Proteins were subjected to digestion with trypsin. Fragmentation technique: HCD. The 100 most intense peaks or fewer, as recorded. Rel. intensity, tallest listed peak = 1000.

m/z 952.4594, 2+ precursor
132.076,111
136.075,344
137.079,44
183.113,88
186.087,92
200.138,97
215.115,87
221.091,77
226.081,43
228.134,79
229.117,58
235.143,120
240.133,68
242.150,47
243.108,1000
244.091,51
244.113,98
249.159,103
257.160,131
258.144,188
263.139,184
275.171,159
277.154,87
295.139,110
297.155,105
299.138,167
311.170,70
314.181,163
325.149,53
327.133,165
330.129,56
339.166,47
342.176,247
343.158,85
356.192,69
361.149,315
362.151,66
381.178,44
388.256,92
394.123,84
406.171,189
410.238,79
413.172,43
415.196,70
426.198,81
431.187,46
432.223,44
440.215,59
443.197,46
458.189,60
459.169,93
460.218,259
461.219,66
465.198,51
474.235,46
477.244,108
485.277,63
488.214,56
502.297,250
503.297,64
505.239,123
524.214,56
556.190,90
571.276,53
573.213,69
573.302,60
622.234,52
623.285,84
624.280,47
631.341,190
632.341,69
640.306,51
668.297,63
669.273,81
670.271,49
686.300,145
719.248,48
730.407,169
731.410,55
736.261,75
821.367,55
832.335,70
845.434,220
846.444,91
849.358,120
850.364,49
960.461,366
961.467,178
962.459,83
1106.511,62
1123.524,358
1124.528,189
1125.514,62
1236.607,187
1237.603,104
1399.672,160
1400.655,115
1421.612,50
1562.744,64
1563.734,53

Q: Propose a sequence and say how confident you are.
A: GGQVYYLYN[+0.9840]DVENIQK
P(correct): 99%
Close rivals: none in contention

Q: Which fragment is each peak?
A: b3 243.108; y8 960.461; y9 1123.524; imm Y 136.075; y4 502.297; b4 342.176; y7 845.434; y5 631.341; y9 13C 1124.528; y2-NH3 258.144; y10 1236.607; int VY 263.139; y8 13C 961.467; y6 730.407; int YY-CO 299.138; int YY 327.133; a4 314.181; y11 1399.672; y2 275.171; y2-H2O 257.160; b5 505.239; int VY-CO 235.143; a5 477.244; y10 13C 1237.603; int YL-CO 249.159; b3 13C 244.113; int QV-CO 200.138; int N[+0.9840]DVE 459.169; int GQ 186.087; y3 388.256; y7 13C 846.444; a3 215.115; int YL 277.154; int VEN 343.158; int YN[+0.9840]D 394.123; int VYY 426.198; int QV 228.134; int NIQ 356.192; y5 13C 632.341; y4 13C 503.297; y12 1562.744; b6 668.297; int DVEN 458.189; int YYL 440.215; int VE 229.117; b5-NH3 488.214; int N[+0.9840]DV 330.129; y6 13C 731.410; b4-NH3 325.149; a6 640.306; int EN 244.091; int IQ 242.150; imm Y 13C 137.079; b3-NH3 226.081

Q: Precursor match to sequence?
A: Calculated m/z 952.4573 implies an error of +2.3 ppm.